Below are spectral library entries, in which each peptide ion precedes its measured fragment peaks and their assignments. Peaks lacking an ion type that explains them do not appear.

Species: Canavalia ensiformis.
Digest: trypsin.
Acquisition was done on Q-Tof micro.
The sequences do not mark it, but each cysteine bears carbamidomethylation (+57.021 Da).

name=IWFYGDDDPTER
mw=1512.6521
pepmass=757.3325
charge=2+
#ProductMz	RA [%]	Annotation
502.267	100	y(4)
300.170	34	b(2)
272.177	25	a(2)
1067.437	13	y(9)
1214.477	12	y(10)
617.300	11	y(5)
485.241	10	y(4)-NH3
86.098	8	immonium L/I
175.119	6	y(1)
484.243	4	y(4)-H2O
334.154	3	int(WF)
847.336	2	y(7)
600.273	2	y(5)-NH3
887.327	1	y(8)-NH3
1196.469	1	y(10)-H2O
$$$$
Confidence: 98%